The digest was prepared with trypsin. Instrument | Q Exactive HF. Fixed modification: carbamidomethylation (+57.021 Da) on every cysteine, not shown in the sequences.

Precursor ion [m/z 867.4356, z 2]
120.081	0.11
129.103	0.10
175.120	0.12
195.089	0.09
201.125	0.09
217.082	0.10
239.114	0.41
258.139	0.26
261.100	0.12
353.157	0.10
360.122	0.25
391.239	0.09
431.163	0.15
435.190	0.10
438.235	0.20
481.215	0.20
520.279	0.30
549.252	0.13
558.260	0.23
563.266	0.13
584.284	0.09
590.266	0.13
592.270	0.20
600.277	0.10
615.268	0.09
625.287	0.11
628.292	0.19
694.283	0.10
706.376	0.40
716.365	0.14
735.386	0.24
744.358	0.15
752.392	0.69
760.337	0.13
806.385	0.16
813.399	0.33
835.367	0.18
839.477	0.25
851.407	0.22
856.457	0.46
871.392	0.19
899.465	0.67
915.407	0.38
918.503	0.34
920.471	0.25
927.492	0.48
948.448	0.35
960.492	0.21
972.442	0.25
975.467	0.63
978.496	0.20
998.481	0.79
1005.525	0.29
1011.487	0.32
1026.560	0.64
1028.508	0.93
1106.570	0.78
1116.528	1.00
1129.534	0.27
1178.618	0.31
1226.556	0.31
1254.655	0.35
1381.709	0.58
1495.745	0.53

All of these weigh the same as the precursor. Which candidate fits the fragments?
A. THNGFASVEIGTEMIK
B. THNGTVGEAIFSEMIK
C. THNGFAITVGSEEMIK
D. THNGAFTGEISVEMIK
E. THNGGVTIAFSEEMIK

Pick D, THNGAFTGEISVEMIK.

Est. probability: 99%
Fragment assignments: y10 = 1106.570, y13 = 1381.709, y14 = 1495.745, b2 = 239.114, y6 = 706.376, b9 = 915.407, y4 = 520.279, y9 = 1005.525, b11++ = 558.260, b5 = 481.215, b6 = 628.292, b11-H2O++ = 549.252, F immonium = 120.081, b3 = 353.157, FTGE internal = 435.190, y1-H2O = 129.103, y3 = 391.239